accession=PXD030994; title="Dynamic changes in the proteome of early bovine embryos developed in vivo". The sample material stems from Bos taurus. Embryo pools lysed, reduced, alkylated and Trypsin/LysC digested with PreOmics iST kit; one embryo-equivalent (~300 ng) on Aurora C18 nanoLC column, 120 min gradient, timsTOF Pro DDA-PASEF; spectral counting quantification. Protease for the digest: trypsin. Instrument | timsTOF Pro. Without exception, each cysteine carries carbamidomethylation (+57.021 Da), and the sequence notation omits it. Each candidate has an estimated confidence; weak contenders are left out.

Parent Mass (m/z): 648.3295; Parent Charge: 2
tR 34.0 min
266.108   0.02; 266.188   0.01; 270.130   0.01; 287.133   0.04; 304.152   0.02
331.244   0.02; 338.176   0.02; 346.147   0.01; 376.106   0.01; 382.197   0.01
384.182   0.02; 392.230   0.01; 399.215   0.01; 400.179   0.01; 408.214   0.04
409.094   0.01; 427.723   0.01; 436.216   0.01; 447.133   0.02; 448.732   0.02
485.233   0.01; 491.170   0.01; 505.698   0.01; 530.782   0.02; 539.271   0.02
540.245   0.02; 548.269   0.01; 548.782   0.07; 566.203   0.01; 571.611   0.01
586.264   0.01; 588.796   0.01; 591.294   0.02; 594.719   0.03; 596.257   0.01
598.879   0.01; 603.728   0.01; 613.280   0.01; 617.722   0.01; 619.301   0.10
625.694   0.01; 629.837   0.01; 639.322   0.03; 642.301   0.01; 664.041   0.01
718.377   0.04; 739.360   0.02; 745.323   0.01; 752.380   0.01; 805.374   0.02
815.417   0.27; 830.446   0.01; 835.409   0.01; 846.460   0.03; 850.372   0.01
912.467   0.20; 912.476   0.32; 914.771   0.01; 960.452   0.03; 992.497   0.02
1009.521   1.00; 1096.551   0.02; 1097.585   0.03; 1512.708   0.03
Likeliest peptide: AGASPPPVSELDR [99%]
Modified residues: none
Formula: C55H90N16O20
Matched intensity: 68%
Bond coverage: 6 of 12
Organism: Bos taurus
Annotated peaks: 1009.52 [y9], 912.48 [y8], 815.42 [y7], 619.30 [y5], 548.78 [y10 2+], 408.21 [y7 2+], 287.13 [b4], 718.38 [y6], 639.32 [parent-H2O 2+], 384.18 [b5], 992.50 [y9-NH3], 1096.55 [y10], 399.22 [y7-H2O 2+]